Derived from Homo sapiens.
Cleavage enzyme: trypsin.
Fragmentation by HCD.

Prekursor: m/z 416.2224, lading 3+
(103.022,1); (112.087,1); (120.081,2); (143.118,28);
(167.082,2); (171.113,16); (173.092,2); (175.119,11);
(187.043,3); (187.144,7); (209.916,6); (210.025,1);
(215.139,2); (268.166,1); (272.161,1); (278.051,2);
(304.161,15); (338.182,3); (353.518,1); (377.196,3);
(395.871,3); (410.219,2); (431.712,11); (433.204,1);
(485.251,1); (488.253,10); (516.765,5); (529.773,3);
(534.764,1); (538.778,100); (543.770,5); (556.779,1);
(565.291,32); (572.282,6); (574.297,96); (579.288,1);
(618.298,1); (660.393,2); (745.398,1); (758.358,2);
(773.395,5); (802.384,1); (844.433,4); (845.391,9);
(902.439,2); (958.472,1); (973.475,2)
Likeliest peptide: VATLSWREER
Certainty: 99%
PTMs: none; Formula: C54H87N17O17; Theoretical neutral mass: 1245.6466 Da; Matched intensity: 85%; Bonds covered: 7 of 9; Source protein: G patch domain and ankyrin repeat-containing protein 1 (GPANK1, O95872); Precursor neutral mass: 1245.645 Da
Fragment ions:
(103.022,1) "?"; (112.087,1) "Imm-R-NH3"; (120.081,2) "?"; (143.118,28) "a2";
(167.082,2) "?"; (171.113,16) "b2"; (173.092,2) "internal AT"; (175.119,11) "y1";
(187.043,3) "?"; (187.144,7) "internal TL-CO"; (209.916,6) "?"; (210.025,1) "?";
(215.139,2) "internal TL"; (268.166,1) "?"; (272.161,1) "b3"; (278.051,2) "?";
(304.161,15) "y2"; (338.182,3) "?"; (353.518,1) "?"; (377.196,3) "?";
(395.871,3) "?"; (410.219,2) "precursor-H2O^3+"; (431.712,11) "y6^2+"; (433.204,1) "y3";
(485.251,1) "?"; (488.253,10) "y7^2+"; (516.765,5) "?"; (529.773,3) "y8-H2O^2+";
(534.764,1) "?"; (538.778,100) "y8^2+"; (543.770,5) "?"; (556.779,1) "?";
(565.291,32) "y9-H2O^2+"; (572.282,6) "y4-NH3"; (574.297,96) "y9^2+"; (579.288,1) "?";
(618.298,1) "?"; (660.393,2) "?"; (745.398,1) "?"; (758.358,2) "y5-NH3";
(773.395,5) "?"; (802.384,1) "?"; (844.433,4) "?"; (845.391,9) "y6-NH3";
(902.439,2) "?"; (958.472,1) "y7-NH3"; (973.475,2) "?"